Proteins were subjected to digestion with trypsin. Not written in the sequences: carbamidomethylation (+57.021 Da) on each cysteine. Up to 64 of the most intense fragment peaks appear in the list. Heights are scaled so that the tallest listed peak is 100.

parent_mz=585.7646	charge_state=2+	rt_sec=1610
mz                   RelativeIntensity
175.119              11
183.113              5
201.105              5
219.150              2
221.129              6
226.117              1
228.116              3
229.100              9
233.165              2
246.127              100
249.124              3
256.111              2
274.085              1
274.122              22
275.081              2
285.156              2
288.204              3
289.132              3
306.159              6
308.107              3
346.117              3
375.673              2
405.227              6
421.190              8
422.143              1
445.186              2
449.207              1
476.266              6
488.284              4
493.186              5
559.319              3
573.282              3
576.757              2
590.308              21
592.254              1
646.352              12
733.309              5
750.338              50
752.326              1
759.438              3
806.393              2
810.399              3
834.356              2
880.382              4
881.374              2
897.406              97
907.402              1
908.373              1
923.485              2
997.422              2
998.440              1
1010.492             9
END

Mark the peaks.
175.119 -> y1, 306.159 -> y2, 405.227 -> y3, 476.266 -> y4, 590.308 -> y5, 750.338 -> y6, 375.673 -> y6^2+, 897.406 -> y7, 449.207 -> y7^2+, 1010.492 -> y8, 274.122 -> b2, 421.190 -> b3, 289.132 -> y2-NH3, 573.282 -> y5-NH3, 733.309 -> y6-NH3, 880.382 -> y7-NH3, 256.111 -> b2-H2O, 246.127 -> a2, 576.757 -> precursor-H2O^2+, 275.081 -> internal CN, 285.156 -> internal NAV, 308.107 -> internal FC, 346.117 -> internal CNA, 445.186 -> internal CNAV, 493.186 -> internal FCNA

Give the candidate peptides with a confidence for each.
- CLFCNAVMR: 0.99

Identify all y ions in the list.
y1, y2, y3, y4, y5, y6, y7 and y8.